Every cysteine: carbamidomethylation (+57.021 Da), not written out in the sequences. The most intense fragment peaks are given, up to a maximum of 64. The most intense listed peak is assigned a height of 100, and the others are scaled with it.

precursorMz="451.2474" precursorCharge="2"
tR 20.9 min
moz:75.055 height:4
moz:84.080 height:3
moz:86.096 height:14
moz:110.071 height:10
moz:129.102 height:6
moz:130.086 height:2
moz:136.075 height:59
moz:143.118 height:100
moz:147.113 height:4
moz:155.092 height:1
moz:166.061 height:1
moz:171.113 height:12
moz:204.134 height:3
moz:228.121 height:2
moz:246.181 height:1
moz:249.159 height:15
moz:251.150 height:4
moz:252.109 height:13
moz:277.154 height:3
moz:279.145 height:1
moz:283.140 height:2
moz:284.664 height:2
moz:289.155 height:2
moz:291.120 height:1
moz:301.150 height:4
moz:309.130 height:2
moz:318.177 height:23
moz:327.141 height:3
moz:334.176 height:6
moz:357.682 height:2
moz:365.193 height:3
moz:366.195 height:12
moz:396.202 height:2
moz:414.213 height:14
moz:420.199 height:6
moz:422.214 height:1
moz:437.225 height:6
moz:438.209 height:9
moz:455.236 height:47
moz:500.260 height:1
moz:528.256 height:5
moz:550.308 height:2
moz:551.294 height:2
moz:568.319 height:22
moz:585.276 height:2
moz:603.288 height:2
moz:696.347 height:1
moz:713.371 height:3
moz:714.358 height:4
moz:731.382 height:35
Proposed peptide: GIYIHNGK - 99%
Formula: C41H64N12O11
Monoisotopic mass: 900.4818 Da
Precursor error: -1.7 ppm
Intensity explained: 93%
Backbone bonds with an ion: 6 of 7
Precursor neutral mass: 900.480 Da
Assigned peaks: 84.080 [immonium K-NH3], 86.096 [immonium L/I], 110.071 [immonium H], 129.102 [y(1)-H2O], 130.086 [y(1)-NH3], 136.075 [immonium Y], 143.118 [a(2)], 147.113 [y(1)], 171.113 [b(2)], 204.134 [y(2)], 228.121 [y(4)++], 249.159 [internal-IY-CO], 251.150 [internal-IH], 252.109 [internal-HN], 277.154 [internal-IY], 284.664 [y(5)++], 301.150 [y(3)-NH3], 309.130 [internal-HNG], 318.177 [y(3)], 334.176 [b(3)], 357.682 [y(6)-NH3++], 365.193 [internal-IHN], 366.195 [y(6)++], 414.213 [internal-YIH], 422.214 [internal-IHNG], 437.225 [y(4)-H2O], 438.209 [y(4)-NH3], 455.236 [y(4)], 528.256 [internal-YIHN], 551.294 [y(5)-NH3], 568.319 [y(5)], 714.358 [y(6)-NH3], 731.382 [y(6)]

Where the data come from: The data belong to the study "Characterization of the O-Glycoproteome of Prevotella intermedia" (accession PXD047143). Organism(s): Prevotella intermedia ATCC 25611 = DSM 20706. Sample conditions: strain: ATCC 25611. Protein digestion was performed with trypsin. Instrument = Orbitrap Fusion Lumos.